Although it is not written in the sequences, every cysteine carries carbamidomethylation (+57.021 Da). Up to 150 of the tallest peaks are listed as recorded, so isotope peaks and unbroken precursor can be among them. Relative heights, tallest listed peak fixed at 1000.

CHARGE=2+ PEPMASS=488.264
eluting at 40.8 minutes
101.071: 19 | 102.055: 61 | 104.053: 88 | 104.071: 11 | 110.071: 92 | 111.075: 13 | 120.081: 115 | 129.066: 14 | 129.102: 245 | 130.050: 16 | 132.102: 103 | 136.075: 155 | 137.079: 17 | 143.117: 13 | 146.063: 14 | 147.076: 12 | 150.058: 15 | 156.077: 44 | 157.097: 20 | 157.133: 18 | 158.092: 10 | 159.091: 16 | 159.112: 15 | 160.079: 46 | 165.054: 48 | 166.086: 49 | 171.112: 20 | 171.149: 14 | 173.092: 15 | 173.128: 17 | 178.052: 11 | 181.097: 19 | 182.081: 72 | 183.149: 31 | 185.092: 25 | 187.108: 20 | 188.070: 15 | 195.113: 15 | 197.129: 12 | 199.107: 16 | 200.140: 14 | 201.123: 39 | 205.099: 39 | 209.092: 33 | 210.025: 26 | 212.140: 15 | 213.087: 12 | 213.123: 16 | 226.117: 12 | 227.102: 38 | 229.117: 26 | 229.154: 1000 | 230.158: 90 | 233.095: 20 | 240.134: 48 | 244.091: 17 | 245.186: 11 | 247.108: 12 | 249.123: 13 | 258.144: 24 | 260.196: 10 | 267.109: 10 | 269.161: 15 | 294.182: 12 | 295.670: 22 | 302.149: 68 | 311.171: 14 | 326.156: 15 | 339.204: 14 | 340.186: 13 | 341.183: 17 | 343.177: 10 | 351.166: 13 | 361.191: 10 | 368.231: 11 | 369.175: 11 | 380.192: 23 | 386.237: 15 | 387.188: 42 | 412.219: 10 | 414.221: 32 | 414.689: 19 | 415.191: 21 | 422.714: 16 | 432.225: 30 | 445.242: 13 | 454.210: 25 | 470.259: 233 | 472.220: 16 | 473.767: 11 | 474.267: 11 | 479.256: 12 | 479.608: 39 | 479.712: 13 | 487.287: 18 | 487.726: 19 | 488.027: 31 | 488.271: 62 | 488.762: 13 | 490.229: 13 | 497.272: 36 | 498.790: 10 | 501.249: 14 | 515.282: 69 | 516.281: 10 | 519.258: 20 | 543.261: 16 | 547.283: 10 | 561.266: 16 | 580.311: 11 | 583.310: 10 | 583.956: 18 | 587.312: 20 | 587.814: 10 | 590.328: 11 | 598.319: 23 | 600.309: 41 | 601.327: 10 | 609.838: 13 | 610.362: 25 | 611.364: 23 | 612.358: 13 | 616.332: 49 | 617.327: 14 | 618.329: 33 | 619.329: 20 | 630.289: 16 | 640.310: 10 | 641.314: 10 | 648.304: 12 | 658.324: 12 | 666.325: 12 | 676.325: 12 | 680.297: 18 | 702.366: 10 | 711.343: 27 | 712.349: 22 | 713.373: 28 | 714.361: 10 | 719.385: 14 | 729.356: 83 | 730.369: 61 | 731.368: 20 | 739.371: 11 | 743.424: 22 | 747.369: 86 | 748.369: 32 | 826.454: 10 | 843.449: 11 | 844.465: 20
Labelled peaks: y1 +L (132.102); y2 +P (229.154); y7 (743.424); b2 +MT (233.095); b3 +K (361.191); b4 +A (432.225); b5 +S (519.258); b6 +V (618.329); b7 +E (747.369); b8(2+) +P (422.714); y3-H2O (340.186); b3-H2O (343.177); b5-H2O (501.249); b7-H2O (729.356); a2 (205.099); a6 (590.328); precursor-H2O(2+) (479.256); int ASV-H2O (240.134); int ASV (258.144); int KASV (386.237); int ASVE (387.188); E immonium (102.055); M immonium (104.053); y2+i (230.158); b6+i (619.329); b7+i (748.369)
Peptide candidates:
1. MTKASVEPL | 0.99
Elemental formula: C42H74N10O14S
Theoretical neutral mass: 974.5107 Da
Share of listed intensity explained: 37%
Bond coverage: 7 of 8
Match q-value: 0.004
From protein: Septin-8 (SEPTIN8, Q92599)
Position in protein: 449-457
Precursor neutral mass: 974.513 Da
Peptide ends: one end was not made by the enzyme
Residues whose order the peaks leave open: M1-T2

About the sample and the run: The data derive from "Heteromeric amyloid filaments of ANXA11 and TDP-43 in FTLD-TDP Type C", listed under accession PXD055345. The sample comes from Homo sapiens. Digestion enzyme: chymotrypsin. Instrument: Q Exactive Plus (fragmentation by HCD).